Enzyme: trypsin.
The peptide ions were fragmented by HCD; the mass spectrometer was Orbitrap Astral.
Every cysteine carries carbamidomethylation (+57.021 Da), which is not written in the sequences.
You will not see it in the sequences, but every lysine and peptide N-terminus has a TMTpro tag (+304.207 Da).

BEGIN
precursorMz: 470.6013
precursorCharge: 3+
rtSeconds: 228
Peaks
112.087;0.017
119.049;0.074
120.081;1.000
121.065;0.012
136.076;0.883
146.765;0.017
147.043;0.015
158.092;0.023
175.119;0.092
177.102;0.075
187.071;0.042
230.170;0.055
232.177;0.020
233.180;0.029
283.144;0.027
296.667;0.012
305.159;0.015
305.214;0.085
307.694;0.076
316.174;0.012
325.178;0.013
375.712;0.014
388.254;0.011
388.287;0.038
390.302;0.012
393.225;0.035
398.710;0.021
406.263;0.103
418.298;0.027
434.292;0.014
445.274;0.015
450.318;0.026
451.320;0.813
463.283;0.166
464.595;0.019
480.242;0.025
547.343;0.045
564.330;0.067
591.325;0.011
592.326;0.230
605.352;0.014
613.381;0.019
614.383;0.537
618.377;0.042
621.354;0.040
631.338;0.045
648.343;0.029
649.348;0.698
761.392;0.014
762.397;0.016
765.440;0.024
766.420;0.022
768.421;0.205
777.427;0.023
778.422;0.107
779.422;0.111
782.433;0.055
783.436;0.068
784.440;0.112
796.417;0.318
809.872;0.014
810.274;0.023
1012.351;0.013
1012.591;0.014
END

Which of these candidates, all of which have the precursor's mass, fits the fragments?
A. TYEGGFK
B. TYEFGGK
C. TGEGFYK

C - TGEGFYK. Compare the matched b and y ions: 2 for A, 2 for B and 8 for C.

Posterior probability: 99%
Annotated peaks:
F immonium	120.081
Y immonium	136.076
y1	451.320
b4	649.348
y2	614.383
b5	796.417
b3	592.326
a5	768.421
b2	463.283
b1	406.263
whole tag	305.214
y2(2+)	307.694
a3	564.330
b4-H2O	631.338
internal GE	187.071
a4	621.354
precursor-H2O(3+)	464.595
b2-H2O	445.274
y1-NH3	434.292